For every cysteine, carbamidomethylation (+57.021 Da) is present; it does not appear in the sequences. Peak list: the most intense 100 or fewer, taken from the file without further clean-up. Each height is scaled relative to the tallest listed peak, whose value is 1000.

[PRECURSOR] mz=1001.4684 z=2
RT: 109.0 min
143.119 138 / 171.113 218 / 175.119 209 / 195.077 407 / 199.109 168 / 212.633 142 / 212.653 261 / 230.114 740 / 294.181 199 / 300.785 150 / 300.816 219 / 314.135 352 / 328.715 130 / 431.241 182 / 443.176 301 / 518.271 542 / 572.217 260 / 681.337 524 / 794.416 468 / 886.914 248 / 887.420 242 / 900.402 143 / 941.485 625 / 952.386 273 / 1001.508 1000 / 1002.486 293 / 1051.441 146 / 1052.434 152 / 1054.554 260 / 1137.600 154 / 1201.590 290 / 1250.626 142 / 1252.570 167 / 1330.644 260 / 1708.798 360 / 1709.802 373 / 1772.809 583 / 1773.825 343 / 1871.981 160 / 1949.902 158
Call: TQPTDEEM(ox)LFIYSHFK
P(correct): 99%
Other contenders: -
Molecular formula: C91H132N20O29S
Mass error: +1.6 ppm
Intensity explained: 58%
Bond coverage: 10 of 15
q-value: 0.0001
Species: Rattus norvegicus
Observed mass: 2000.922 Da
Labelled peaks: 294.181 y2, 431.241 y3, 518.271 y4, 681.337 y5, 794.416 y6, 941.485 y7, 1054.554 y8, 1201.590 y9, 1330.644 y10, 1772.809 y14, 886.914 y14^2, 230.114 b2, 1137.600 y9-CH4SO, 171.113 internal PT-CO, 199.109 internal PT, 314.135 internal PTD, 443.176 internal PTDE, 572.217 internal PTDEE, 887.420 y14^2 M+1, 1773.825 y14 M+1

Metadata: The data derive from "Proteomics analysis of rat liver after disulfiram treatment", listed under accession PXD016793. This sample is of Rattus norvegicus origin. The sample: strain: Sprague-Dawley; material: liver; treatment: disulfiram; dose: 100 mg/kg body weight; medium: standard diet; time: 12 weeks. The sample was digested using trypsin. Mass spectrometer: Q Exactive. Fragmentation method: HCD.